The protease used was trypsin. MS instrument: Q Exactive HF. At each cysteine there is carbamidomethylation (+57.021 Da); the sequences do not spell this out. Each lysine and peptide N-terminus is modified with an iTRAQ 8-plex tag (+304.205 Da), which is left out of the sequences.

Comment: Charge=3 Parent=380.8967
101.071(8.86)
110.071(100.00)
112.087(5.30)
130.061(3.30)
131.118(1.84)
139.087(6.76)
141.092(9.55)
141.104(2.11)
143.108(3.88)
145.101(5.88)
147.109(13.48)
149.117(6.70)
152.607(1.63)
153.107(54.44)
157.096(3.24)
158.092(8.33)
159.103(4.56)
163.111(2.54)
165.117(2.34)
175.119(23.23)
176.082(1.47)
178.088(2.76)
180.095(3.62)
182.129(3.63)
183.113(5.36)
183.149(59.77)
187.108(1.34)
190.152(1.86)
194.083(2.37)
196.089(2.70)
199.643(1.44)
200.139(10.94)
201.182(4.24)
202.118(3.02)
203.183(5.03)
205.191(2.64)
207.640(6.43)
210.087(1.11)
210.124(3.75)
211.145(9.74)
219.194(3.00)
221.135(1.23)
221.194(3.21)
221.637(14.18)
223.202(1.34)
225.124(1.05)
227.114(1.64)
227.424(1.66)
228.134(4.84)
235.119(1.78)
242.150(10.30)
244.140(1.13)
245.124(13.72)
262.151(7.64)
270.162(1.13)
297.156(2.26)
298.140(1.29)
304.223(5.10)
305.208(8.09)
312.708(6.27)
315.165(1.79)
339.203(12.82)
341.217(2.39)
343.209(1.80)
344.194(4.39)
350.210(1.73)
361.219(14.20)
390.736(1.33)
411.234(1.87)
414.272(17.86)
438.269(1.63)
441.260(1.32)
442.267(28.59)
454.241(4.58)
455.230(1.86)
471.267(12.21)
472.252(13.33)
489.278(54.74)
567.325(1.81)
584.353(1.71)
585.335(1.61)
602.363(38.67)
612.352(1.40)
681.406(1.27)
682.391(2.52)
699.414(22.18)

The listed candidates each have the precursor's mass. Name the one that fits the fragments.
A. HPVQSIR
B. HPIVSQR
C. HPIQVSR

Result: C, HPIQVSR. Series b and y, matched ions: 7 for A, 8 for B and 11 for C.

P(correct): 99%
Labelled peaks: imm. Q (101.071); imm. H (110.071); imm. R-NH3 (112.087); y1-NH3 (158.092); y1 (175.119); PI-CO internal (183.149); VS internal (187.108); QV-CO internal (200.139); PI internal (211.145); b1^2 (221.637); QV internal (228.134); IQ internal (242.150); y2-H2O (244.140); y2-NH3 (245.124); y2 (262.151); b2^2 (270.162); QVS-H2O internal (297.156); QVS internal (315.165); PIQ internal (339.203); IQV internal (341.217); y3-H2O (343.209); y3-NH3 (344.194); y6^2 (350.210); y3 (361.219); b4^2 (390.736); a1 (414.272); PIQV internal (438.269); b1 (442.267); y4-H2O (471.267); y4-NH3 (472.252); y4 (489.278); y5-H2O (584.353); y5-NH3 (585.335); y5 (602.363); y6-H2O (681.406); y6-NH3 (682.391); y6 (699.414)